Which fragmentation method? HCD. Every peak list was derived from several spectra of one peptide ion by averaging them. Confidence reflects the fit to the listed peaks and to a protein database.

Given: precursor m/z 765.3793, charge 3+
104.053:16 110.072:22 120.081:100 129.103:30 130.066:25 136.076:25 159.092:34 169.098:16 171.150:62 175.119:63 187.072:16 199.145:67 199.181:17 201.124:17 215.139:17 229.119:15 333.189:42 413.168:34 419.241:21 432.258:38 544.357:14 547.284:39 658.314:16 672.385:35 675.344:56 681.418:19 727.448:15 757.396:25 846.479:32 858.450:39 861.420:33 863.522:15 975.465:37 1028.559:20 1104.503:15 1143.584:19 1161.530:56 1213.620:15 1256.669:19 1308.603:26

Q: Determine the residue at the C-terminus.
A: Arginine, i.e. R.

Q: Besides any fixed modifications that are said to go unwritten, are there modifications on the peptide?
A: No, there is none to report.

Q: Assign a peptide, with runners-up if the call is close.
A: {"VVITGMGGVTAFGENWQDVSAR": "99%"}

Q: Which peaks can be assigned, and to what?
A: 104.053 (immonium M) | 120.081 (immonium F) | 159.092 (immonium W) | 171.150 (a(2)+) | 175.119 (y(1)+) | 187.072 (int(GE)) | 199.145 (b(2)+) | 201.124 (int(VT)) | 215.139 (int(IT)) | 333.189 (y(3)+) | 432.258 (y(4)+) | 547.284 (y(5)+) | 658.314 (y(6)-NH3+) | 675.344 (y(6)+) | 861.420 (y(7)+) | 975.465 (y(8)+) | 1104.503 (y(9)+) | 1161.530 (y(10)+) | 1308.603 (y(11)+)

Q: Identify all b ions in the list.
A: b2.